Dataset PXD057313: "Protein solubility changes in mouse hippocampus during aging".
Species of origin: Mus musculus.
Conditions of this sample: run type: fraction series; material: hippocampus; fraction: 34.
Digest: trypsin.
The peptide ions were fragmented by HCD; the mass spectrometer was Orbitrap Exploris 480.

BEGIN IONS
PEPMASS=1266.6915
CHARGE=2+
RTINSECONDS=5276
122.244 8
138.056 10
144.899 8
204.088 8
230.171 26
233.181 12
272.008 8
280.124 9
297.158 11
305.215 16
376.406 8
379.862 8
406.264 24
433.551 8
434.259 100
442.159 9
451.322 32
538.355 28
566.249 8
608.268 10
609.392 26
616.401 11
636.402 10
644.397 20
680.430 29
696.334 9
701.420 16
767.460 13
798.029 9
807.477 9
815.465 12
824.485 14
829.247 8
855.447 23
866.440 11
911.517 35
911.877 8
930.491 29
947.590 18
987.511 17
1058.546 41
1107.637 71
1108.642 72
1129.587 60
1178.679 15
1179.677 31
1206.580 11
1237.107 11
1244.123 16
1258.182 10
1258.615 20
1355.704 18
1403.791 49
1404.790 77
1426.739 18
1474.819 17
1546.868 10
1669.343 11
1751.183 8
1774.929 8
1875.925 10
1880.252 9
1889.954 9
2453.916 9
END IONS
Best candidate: (tmtpro)-EPLGNDGAAPGAAPVSGSAASK(tmtpro)
Assignment confidence: 99%
Other possibilities: nothing close
PTMs: a TMTpro tag on the N-terminus and a TMTpro tag on K22; Molecular formula: C96[13C]14H180N26[15N]4O37; Matched intensity: 66%; Bond coverage: 17 of 21; Species: Mus musculus
Identified fragments: 297.158 -> int. GAAP, 305.215 -> whole tag, 406.264 -> a1, 434.259 -> b1, 451.322 -> y1, 538.355 -> y2, 609.392 -> y3, 616.401 -> a3, 644.397 -> b3, 680.430 -> y4, 701.420 -> b4, 767.460 -> y5, 815.465 -> b5, 824.485 -> y6, 911.517 -> y7, 930.491 -> b6, 987.511 -> b7, 1058.546 -> b8, 1107.637 -> y9, 1108.642 -> y9 M+1, 1129.587 -> b9, 1178.679 -> y10, 1258.182 -> precursor-NH3 2+, 1403.791 -> y13, 1404.790 -> y13 M+1, 1474.819 -> y14